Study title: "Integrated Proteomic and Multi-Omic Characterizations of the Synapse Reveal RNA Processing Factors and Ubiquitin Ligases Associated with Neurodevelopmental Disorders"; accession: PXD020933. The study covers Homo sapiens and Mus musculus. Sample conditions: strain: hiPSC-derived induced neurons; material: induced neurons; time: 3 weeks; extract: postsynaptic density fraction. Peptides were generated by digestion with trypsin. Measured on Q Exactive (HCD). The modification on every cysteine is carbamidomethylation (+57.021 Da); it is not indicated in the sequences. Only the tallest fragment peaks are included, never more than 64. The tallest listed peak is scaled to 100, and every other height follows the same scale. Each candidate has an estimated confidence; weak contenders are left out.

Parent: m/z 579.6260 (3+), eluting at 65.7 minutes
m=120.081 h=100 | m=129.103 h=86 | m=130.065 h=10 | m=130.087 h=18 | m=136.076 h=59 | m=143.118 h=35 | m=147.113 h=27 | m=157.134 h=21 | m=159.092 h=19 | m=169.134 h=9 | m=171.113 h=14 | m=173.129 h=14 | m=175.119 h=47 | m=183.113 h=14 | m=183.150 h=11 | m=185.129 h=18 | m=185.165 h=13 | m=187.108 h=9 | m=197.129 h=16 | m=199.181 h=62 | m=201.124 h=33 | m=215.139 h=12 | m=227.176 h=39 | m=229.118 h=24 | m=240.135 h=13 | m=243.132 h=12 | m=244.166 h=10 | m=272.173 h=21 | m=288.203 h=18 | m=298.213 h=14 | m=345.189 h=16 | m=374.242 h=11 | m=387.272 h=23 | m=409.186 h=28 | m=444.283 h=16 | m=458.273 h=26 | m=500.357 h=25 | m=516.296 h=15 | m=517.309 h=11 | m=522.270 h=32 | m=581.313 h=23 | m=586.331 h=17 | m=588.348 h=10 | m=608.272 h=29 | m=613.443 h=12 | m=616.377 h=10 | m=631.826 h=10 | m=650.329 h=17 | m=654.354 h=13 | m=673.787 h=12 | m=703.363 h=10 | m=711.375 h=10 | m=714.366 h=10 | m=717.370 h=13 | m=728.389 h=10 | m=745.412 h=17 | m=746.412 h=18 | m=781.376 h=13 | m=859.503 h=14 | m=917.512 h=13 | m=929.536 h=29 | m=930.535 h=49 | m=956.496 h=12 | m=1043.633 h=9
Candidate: LDVEKELEMQISM(ox)R
Chance of being right: 99%
Theoretical neutral mass: 1735.8485 Da; Precursor mass error: +4.4 ppm; Intensity explained: 21%; Cleavages seen: 7 of 13; Protein match: Protein RUFY3 (RUFY3, Q7L099); Neutral mass: 1735.856 Da; Order taken from the database: L1-D2, V3-E6, L7-E8, S12-M13
Assignments: 175.119 (y1 +R), 409.186 (y3 +SM(ox)), 522.270 (y4 +I), 650.329 (y5 +Q), 781.376 (y6 +M), 229.118 (b2 +LD), 714.366 (b6), 956.496 (b8 +LE), 345.189 (y3-CH4SO), 458.273 (y4-CH4SO), 586.331 (y5-CH4SO), 717.370 (y6-CH4SO), 201.124 (a2)